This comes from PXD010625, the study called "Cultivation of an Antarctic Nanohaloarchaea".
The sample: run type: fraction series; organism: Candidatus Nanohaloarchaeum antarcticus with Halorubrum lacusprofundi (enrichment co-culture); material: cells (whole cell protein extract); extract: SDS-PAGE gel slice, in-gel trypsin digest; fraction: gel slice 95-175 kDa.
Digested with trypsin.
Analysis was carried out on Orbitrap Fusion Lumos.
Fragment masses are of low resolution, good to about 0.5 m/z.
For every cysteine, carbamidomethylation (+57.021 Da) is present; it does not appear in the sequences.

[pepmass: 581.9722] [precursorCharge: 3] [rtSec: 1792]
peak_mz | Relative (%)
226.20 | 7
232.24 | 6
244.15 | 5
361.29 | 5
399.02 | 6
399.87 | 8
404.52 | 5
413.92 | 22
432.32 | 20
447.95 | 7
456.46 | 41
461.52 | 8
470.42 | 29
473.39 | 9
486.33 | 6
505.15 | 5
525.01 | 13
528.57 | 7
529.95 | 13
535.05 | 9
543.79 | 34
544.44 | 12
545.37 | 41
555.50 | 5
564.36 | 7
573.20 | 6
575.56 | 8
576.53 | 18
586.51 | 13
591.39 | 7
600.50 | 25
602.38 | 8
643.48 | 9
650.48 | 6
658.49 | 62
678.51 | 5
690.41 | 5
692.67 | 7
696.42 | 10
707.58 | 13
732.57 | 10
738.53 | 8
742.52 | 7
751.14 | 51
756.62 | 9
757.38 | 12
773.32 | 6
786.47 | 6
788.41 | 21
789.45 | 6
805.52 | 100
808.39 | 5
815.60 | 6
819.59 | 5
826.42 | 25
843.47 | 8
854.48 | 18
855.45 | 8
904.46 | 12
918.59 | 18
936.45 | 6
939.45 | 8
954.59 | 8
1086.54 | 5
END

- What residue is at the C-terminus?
  Arginine [R].

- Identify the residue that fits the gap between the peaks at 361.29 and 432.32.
  The step is 71.03; alanine (A) has residue mass 71.04 and matches it.

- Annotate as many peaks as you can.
  226.20 b2-H2O; 232.24 y2; 244.15 b2; 361.29 y3; 413.92 b7^2; 432.32 y4; 461.52 b8-H2O^2; 470.42 b8^2; 528.57 y9^2; 535.05 b9-H2O^2; 543.79 b9^2; 545.37 y5; 591.39 b10-H2O^2; 600.50 b10^2; 643.48 y11^2; 658.49 y6; 692.67 b12^2; 707.58 y12^2; 751.14 y13^2; 757.38 b13^2; 805.52 y7; 808.39 b7-H2O; 826.42 b7; 918.59 y8; 939.45 b8; 1086.54 b9

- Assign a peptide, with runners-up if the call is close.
  DKSKDDHLFLLAEGR (secure)

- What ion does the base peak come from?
  m/z 805.52 is y7: the last 7 residues (FLLAEGR), charge 1+.

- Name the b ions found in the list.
  b2, b7, b8, b9, b10, b12 and b13.

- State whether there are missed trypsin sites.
  Count: 2. Location: after K2 and K4.